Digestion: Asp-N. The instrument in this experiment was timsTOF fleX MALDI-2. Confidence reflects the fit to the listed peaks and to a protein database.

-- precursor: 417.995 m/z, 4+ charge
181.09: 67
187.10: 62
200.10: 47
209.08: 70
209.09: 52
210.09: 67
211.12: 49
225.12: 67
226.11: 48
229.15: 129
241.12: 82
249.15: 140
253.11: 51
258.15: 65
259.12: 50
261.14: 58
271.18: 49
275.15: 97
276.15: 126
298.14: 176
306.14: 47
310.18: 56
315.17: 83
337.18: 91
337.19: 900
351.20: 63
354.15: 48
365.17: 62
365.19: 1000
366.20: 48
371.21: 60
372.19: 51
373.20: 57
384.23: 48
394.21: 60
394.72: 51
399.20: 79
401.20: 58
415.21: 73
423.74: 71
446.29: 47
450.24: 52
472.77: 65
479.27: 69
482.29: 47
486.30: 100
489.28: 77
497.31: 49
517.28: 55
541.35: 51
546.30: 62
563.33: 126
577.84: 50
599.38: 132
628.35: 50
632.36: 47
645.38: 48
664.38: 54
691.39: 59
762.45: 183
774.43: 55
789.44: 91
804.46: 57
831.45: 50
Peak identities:
y4 486.30
y5 +L 599.38
y6 +Y 762.45
b2-H2O 209.09
b3-H2O 365.19
b6-H2O 632.36
Possible identities:
* EPRPIGTRYLTRPL (uncertain, 60%)